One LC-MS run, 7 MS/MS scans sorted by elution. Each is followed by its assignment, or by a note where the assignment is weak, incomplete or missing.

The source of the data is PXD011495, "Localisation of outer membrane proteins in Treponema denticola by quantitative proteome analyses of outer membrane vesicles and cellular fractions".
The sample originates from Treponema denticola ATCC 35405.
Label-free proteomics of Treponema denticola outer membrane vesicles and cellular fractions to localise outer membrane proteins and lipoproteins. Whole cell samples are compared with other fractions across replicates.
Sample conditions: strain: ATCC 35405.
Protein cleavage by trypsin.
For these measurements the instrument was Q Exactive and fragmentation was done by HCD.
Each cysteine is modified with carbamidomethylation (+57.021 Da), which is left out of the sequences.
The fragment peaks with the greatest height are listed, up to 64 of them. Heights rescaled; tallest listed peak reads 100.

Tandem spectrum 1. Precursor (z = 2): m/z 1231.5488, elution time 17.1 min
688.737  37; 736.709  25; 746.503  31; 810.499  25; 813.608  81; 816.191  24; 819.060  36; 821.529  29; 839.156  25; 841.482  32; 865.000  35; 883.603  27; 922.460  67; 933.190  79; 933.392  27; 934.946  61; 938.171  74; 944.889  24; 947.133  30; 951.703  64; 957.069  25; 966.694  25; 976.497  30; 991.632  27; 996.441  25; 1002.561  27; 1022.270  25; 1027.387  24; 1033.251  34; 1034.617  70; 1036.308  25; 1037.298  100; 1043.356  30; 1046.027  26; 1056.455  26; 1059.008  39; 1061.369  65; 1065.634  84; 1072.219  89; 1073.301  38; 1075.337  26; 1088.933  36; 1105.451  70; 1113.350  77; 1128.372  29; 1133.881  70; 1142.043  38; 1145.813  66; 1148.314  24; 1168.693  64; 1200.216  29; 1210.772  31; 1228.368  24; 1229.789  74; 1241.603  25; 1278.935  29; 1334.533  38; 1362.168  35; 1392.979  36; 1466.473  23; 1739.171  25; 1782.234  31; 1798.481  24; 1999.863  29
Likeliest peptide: none found

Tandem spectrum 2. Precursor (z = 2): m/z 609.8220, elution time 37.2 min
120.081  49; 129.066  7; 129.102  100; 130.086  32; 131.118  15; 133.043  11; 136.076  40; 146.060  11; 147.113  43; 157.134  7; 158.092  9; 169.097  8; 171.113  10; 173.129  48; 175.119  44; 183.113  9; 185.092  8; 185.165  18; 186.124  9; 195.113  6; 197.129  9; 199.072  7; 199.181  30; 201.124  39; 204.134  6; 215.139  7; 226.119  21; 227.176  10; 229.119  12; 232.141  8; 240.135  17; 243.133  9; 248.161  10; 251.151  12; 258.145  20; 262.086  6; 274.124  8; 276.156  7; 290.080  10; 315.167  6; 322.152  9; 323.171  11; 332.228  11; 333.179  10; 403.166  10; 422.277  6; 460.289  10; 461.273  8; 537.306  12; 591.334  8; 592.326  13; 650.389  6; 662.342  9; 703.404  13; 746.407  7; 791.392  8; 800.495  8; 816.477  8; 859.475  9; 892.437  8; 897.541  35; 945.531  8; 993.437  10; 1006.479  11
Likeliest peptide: LCELLEKGEK
P(correct): 90%
Identified fragments: 129.102 (y1-H2O), 130.086 (y1-NH3), 133.043 (imm. C(cam)), 147.113 (y1), 258.145 (y2-H2O), 274.124 (b2), 276.156 (y2), 315.167 (y3-H2O), 333.179 (y3), 403.166 (b3), 461.273 (y4), 703.404 (y6), 816.477 (y7), 945.531 (y8)

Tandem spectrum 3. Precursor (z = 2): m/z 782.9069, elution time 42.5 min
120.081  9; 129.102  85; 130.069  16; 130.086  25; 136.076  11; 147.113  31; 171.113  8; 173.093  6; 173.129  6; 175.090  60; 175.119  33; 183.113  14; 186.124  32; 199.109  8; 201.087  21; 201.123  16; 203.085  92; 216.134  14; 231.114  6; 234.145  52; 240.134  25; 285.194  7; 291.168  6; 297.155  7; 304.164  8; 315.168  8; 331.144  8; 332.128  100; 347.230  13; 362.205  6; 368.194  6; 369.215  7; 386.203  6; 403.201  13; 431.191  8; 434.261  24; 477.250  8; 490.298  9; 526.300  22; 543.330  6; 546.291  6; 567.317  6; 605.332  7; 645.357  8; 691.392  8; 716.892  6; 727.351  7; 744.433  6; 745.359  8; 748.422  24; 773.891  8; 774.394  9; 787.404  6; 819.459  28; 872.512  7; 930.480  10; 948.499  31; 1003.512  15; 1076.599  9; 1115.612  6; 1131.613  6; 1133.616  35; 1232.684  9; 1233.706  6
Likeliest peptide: MAEVGKEAGGSLSLSK as its M+1 isotope
P(correct): 90%
Identified fragments: 129.102 (y1-H2O), 130.086 (y1-NH3), 147.113 (y1), 173.093 (int(AE-CO)), 173.129 (int(SL-CO)), 175.090 (a2), 183.113 (int(SL-H2O)), 186.124 (int(GK)), 201.087 (int(AE)), 201.123 (int(SL)), 203.085 (b2), 216.134 (y2-H2O), 234.145 (y2), 285.194 (int(VGK)), 297.155 (int(GKE-H2O)), 315.168 (int(GKE)), 332.128 (b3), 347.230 (y3), 386.203 (int(GKEA)), 403.201 (a4), 431.191 (b4), 434.261 (y4), 567.317 (y12++), 716.892 (y15++), 727.351 (b7-H2O), 745.359 (b7), 748.422 (y8), 773.891 (parent-NH3++), 774.394 (parent-NH3++ isotope), 819.459 (y9), 948.499 (y10), 1076.599 (y11), 1115.612 (y12-H2O), 1133.616 (y12), 1232.684 (y13)

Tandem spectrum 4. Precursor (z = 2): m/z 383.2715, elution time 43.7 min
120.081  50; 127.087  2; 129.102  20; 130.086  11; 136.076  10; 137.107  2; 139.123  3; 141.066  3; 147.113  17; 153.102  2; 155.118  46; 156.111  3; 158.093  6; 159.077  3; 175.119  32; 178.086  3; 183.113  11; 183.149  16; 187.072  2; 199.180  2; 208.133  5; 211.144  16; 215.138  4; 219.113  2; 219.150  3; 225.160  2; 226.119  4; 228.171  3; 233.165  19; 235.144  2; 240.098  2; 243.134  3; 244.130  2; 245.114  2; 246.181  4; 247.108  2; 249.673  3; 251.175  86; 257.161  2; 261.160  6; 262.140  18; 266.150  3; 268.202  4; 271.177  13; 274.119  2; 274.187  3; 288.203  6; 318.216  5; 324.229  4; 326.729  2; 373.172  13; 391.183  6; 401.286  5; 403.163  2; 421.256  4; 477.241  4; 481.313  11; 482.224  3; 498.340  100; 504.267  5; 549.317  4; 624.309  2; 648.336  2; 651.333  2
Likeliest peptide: not identified

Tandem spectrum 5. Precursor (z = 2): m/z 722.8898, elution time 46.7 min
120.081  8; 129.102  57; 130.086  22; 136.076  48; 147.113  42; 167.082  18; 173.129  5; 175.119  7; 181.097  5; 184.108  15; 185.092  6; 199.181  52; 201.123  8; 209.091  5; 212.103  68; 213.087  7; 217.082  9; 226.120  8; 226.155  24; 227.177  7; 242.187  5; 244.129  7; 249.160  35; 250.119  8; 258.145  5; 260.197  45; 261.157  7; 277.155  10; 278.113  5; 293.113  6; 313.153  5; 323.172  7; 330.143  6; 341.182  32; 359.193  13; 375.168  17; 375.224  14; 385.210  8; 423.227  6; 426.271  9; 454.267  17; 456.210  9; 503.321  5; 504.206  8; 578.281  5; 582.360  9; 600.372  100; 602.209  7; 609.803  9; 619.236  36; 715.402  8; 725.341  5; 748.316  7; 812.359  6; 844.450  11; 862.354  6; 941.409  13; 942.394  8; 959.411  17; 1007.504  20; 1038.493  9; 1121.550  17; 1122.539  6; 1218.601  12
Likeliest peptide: LIPNYEDPKDIK
P(correct): 99%
Identified fragments: 129.102 (y1-H2O), 130.086 (y1-NH3), 136.076 (imm. Y), 147.113 (y1), 184.108 (int(PN-CO)), 185.092 (int(DP-CO)), 199.181 (a2), 212.103 (int(PN)), 213.087 (int(DP)), 226.155 (int(PK)), 227.177 (b2), 242.187 (y2-H2O), 244.129 (int(KD)), 250.119 (int(NY-CO)), 260.197 (y2), 278.113 (int(NY)), 293.113 (int(YE)), 341.182 (int(DPK)), 375.168 (int(PNY)), 375.224 (y3), 454.267 (int(PKDI)), 456.210 (int(DPKD)), 503.321 (y4), 504.206 (int(PNYE)), 582.360 (y5-H2O), 600.372 (y5), 609.803 (y10++), 619.236 (int(PNYED)), 715.402 (y6), 844.450 (y7), 1007.504 (y8), 1121.550 (y9), 1218.601 (y10)

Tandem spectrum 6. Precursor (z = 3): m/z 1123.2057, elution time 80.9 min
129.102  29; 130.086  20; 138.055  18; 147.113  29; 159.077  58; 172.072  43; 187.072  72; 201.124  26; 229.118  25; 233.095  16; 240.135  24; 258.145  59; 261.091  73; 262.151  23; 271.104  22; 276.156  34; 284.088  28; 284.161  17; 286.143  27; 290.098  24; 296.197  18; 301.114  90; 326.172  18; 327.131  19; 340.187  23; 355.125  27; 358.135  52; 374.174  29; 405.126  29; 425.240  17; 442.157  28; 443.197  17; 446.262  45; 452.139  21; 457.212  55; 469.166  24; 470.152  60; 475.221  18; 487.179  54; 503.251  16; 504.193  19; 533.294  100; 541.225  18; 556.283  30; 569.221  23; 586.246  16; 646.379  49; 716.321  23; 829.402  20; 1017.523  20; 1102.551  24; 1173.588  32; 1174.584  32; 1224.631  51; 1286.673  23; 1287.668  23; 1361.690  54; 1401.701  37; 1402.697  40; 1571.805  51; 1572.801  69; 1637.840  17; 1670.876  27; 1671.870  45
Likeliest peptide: not identified

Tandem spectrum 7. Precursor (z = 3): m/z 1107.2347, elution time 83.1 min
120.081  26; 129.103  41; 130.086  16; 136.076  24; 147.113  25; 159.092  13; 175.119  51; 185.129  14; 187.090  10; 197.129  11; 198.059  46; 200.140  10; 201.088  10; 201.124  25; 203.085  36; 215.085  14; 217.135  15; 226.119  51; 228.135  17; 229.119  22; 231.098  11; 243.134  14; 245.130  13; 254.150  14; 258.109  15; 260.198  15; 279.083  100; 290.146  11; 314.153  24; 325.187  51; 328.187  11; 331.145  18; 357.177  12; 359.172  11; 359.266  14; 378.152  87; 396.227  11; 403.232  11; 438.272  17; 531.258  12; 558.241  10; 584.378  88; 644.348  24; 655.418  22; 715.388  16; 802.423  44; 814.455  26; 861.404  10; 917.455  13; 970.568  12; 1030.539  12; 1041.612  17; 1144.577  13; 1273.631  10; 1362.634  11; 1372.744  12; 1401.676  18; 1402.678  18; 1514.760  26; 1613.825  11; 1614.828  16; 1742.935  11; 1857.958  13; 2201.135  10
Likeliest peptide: not identified